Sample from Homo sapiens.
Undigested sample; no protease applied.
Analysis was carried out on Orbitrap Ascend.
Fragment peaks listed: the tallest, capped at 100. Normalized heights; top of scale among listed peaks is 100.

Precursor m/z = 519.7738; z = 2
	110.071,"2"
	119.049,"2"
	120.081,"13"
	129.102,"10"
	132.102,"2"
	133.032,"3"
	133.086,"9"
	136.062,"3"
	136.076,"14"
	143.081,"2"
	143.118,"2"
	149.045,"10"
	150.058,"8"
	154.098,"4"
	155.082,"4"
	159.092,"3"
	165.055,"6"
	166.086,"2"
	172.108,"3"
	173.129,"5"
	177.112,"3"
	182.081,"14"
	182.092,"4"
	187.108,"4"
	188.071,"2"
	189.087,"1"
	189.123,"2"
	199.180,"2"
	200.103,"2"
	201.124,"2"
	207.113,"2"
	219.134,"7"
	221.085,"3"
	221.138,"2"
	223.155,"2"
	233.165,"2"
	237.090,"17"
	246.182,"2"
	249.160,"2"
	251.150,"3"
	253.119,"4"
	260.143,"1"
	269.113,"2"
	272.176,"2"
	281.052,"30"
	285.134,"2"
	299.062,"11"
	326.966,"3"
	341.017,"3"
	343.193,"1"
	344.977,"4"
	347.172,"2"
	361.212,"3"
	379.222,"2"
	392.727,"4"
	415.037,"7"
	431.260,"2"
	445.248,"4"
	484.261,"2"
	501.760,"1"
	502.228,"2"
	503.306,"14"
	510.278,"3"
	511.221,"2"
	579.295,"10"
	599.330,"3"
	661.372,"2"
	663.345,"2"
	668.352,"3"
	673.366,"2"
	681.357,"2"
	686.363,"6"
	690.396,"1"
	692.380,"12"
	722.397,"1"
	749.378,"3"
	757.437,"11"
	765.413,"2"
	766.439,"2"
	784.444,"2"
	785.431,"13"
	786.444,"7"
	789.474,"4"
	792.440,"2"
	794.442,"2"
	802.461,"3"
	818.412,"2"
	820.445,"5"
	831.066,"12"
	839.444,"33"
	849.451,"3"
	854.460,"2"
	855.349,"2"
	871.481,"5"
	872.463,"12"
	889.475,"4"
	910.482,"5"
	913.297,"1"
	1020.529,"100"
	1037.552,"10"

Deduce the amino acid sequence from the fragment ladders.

In neutral form, the 2+ precursor at m/z 519.7738 has a mass of 1037.533 Da.

y series | from C-terminus | start H2O + H+ (19.018):
y1 150.058: +131.040 = M
y2 237.090: +87.032 = S
y? 579.295: +342.205 = a gap, left open
y? 692.380: +113.085 = L/I
y? 839.444: +147.064 = F
y? 910.482: +71.038 = A
Gap between the last y ion and the whole peptide (MH+): 128.06 = Q

Stepping through the b ions from the N-terminus, beginning from a proton (1.007):
b2 200.103: +199.096 = a gap consistent with A + Q
b3 347.172: +147.069 = F
b? 802.461: +455.289 = a gap, left open
From the last b ion to the whole peptide (MH+, less water): 218.07 = a gap consistent with A + M(+15.99), or M + S

So far the sequence reads QAFL[342.205 Da]SM, with masses in place of the unread parts. L is written for L/I.

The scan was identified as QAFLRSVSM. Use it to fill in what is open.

- RSV: calculated 342.202, observed 342.205
Peptide mass: 1037.533 Da (calculated).

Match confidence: very strong, 99%
Peak identities: {"immonium F": 120.081, "y1": 150.058, "a2": 172.108, "b2-H2O": 182.092, "b2": 200.103, "y2": 237.090, "b6-H2O^2": 343.193, "b3": 347.172, "b7-H2O^2": 392.727, "b8^2": 445.248, "y5": 579.295, "b5-NH3": 599.330, "b6-NH3": 686.363, "y6": 692.380, "b7-H2O": 784.444, "b7-NH3": 785.431, "b7": 802.461, "y7": 839.444, "b8-H2O": 871.481, "b8-NH3": 872.463, "y8": 910.482}